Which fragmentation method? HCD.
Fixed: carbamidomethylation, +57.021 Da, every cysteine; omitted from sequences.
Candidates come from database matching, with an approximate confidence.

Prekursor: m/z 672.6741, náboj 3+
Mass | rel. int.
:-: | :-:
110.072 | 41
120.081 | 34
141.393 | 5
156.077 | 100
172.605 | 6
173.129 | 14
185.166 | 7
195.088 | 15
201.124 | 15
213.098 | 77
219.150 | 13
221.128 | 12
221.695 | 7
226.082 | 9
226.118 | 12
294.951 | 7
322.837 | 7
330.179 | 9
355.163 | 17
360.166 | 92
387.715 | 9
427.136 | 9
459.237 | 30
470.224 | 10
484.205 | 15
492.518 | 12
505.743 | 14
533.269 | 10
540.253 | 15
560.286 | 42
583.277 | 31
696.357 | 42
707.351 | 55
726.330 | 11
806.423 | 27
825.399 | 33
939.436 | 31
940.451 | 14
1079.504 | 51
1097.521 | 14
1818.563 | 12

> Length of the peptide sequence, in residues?
Length: 18 residues.

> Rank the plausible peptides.
VPQEELENASLVFTVFGH, 98%

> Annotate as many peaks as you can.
{"156.077": "y1", "360.166": "y3", "213.098": "y2", "707.351": "y6", "1079.504": "b10-H2O", "696.357": "b6", "560.286": "y5", "110.072": "Imm-H", "120.081": "Imm-F", "825.399": "b7", "939.436": "b8", "583.277": "b5", "459.237": "y4", "806.423": "y7", "355.163": "int. PQE", "195.088": "y2-H2O", "484.205": "int. PQEE", "201.124": "int. SL", "1097.521": "b10", "173.129": "int. SL-CO", "226.118": "int. PQ", "726.330": "int. PQEELE"}

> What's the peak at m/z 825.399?
For m/z 825.399, the assignment is b7: the first 7 residues (VPQEELE), charge 1+.

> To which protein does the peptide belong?
Synaptotagmin-17 (SYT17, Q9BSW7), residues 396 to 413.